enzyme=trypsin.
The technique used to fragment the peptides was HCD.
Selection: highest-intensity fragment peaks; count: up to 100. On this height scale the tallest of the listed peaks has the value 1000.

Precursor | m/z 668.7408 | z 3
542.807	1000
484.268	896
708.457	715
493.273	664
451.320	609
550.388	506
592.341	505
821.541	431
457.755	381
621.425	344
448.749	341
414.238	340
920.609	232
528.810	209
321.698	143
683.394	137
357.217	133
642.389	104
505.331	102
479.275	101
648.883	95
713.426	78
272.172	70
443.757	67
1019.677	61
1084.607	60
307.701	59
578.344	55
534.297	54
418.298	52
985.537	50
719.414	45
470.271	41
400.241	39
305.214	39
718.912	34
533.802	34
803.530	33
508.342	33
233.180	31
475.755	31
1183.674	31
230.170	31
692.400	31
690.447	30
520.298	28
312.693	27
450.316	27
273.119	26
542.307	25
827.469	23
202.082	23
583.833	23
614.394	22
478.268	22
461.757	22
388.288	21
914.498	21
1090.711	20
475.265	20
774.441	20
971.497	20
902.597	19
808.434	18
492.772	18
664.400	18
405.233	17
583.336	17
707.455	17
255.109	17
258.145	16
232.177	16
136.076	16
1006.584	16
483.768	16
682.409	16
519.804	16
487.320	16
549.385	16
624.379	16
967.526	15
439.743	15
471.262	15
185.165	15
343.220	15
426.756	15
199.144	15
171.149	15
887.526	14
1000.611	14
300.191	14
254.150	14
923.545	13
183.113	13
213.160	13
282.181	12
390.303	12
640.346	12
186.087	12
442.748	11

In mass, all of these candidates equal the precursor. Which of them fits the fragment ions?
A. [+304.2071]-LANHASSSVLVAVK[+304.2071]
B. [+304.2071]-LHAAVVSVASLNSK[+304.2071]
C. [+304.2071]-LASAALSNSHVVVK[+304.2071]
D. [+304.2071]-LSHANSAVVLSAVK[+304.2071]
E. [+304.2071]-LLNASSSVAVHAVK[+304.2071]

D
b and y ions with a match: 8 for A, 4 for B, 3 for C, 26 for D and 5 for E.

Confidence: 99%
Fragment matches:
mz,ion
171.149,internal VV-CO
185.165,internal VL-CO
186.087,internal AN
199.144,internal VV
202.082,internal NS
213.160,internal VL
255.109,internal ANS-H2O
258.145,internal SAV
273.119,internal ANS
282.181,internal VLS-H2O
300.191,internal VLS
305.214,tag ion
312.693,b3-H2O²⁺
321.698,b3²⁺
357.217,b4²⁺
390.303,a1
405.233,b5-H2O²⁺
414.238,b5²⁺
418.298,b1
448.749,b6-H2O²⁺
451.320,y1
457.755,b6²⁺
484.268,b7-H2O²⁺
487.320,b2-H2O
493.273,b7²⁺
505.331,b2
533.802,b8-H2O²⁺
534.297,b8-NH3²⁺
542.807,b8²⁺
550.388,y2
583.336,b9-H2O²⁺
583.833,b9-NH3²⁺
592.341,b9²⁺
614.394,a3
621.425,y3
624.379,b3-H2O
642.389,b3
648.883,b10²⁺
683.394,b11-H2O²⁺
690.447,y4-H2O
692.400,b11²⁺
708.457,y4
713.426,b4
718.912,b12-H2O²⁺
719.414,b12-H2O²⁺ iso1
803.530,y5-H2O
821.541,y5
827.469,b5
902.597,y6-H2O
914.498,b6
920.609,y6
967.526,b7-H2O
985.537,b7
1019.677,y7
1084.607,b8
1090.711,y8
1183.674,b9